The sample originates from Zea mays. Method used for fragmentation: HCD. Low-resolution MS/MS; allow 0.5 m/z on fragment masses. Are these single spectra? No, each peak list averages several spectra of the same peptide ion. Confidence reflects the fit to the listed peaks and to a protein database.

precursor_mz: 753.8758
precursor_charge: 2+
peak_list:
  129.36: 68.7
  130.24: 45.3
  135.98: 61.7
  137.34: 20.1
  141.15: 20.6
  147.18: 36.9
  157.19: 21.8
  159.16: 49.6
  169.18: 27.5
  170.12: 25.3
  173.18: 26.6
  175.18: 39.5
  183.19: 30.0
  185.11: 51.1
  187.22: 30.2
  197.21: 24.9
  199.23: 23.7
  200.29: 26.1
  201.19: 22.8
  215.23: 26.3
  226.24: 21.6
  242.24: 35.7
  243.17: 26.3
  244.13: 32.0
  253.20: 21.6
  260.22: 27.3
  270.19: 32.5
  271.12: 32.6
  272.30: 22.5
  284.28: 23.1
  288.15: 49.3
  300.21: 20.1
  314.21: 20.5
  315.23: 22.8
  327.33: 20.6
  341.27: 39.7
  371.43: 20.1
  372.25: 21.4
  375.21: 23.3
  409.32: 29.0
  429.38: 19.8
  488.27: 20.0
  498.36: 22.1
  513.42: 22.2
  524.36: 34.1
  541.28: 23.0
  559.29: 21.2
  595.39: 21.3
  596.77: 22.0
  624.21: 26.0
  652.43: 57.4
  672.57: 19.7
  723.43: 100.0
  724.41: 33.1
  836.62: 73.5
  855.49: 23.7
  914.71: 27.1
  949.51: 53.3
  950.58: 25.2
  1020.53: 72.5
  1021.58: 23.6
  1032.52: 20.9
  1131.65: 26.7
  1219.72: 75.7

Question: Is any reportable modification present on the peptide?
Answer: No, none.

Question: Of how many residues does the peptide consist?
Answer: 14 residues long.

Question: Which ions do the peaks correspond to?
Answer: 147.18 [y1] | 260.22 [a2 or y2-H2O] | 270.19 [b2-H2O] | 288.15 [b2] | 341.27 [b3-H2O] | 409.32 [y3] | 524.36 [y4] | 541.28 [b5-NH3] | 595.39 [y5] | 652.43 [y6] | 723.43 [y7] | 724.41 [y7 isotope] | 836.62 [y8] | 855.49 [b8] | 949.51 [y9] | 950.58 [y9 isotope] | 1020.53 [y10] | 1021.58 [y10 isotope] | 1131.65 [y11-NH3] | 1219.72 [y12]

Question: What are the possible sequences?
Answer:
1. WTAQALLAGADMMK | confident, 99%

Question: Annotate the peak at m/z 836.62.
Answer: Identity of m/z 836.62: y8 - the last 8 residues (LAGADMMK), charge 1+.

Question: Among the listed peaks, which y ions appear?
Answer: y1, y3, y4, y5, y6, y7, y8, y9, y10 and y12.